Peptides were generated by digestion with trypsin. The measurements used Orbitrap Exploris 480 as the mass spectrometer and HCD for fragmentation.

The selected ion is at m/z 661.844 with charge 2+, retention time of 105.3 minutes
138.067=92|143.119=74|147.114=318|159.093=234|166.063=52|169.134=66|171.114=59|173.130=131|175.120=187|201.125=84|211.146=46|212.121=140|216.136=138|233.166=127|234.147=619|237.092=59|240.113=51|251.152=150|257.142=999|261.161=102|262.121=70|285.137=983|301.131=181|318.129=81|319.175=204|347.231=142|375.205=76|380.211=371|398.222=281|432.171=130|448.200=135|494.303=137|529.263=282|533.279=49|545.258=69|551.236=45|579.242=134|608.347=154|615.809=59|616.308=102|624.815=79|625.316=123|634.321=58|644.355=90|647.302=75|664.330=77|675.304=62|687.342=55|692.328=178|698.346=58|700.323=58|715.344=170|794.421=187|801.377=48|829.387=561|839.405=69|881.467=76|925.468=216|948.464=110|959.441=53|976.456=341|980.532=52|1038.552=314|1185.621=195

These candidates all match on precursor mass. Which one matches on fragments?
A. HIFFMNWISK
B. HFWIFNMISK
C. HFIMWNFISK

C
b and y ions that find a matching peak: 8 for A, 7 for B and 15 for C.

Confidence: very high
Peak annotations:
y1: 147.114
imm. W: 159.093
int. IS-CO: 173.130
int. IS: 201.125
y2-H2O: 216.136
int. FI-CO: 233.166
y2: 234.147
a2: 257.142
int. FI: 261.161
int. NF: 262.121
b2: 285.137
int. WN: 301.131
int. MW: 318.129
y3: 347.231
int. NFI: 375.205
b3-H2O: 380.211
b3: 398.222
int. MWN: 432.171
int. WNF: 448.200
y4: 494.303
b4: 529.263
int. IMWN: 545.258
int. MWNF: 579.242
y5: 608.347
b5: 715.344
y6: 794.421
b6: 829.387
y7: 925.468
a7: 948.464
b7: 976.456
y8: 1038.552
y9: 1185.621